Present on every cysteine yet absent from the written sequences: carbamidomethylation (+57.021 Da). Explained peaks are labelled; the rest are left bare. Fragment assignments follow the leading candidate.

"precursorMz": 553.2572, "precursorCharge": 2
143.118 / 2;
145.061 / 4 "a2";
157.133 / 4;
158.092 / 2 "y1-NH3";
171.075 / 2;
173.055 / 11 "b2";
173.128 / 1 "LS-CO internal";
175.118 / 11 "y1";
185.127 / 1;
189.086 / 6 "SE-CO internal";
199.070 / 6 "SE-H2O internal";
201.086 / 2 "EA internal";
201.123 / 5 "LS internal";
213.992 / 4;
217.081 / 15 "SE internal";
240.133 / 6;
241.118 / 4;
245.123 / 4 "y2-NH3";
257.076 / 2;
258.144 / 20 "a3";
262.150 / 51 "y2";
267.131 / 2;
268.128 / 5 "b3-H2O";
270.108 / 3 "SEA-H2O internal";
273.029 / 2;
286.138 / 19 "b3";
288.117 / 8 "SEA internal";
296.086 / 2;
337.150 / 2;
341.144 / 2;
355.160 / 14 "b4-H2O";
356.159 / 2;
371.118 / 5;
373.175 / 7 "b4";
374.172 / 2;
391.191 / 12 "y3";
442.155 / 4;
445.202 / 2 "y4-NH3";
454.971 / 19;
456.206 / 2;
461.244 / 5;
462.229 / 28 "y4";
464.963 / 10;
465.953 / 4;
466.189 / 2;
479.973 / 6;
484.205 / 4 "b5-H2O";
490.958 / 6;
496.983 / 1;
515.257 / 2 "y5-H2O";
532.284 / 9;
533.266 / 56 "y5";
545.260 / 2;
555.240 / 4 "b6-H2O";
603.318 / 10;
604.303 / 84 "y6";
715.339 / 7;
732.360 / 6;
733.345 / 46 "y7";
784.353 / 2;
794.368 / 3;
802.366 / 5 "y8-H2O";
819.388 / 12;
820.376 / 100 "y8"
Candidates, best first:
1. DGLSEAAAQ[+0.9840]SR (confident, 99%)
Modified residues: deamidation on Q9; Elemental formula: C43H72N14O20; Theoretical neutral mass: 1104.5047 Da; Precursor error: -4.4 ppm; Bonds covered: 9 of 10

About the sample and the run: The sample was sourced from Homo sapiens. Peptides were produced with trypsin as the protease. Fragmentation | HCD.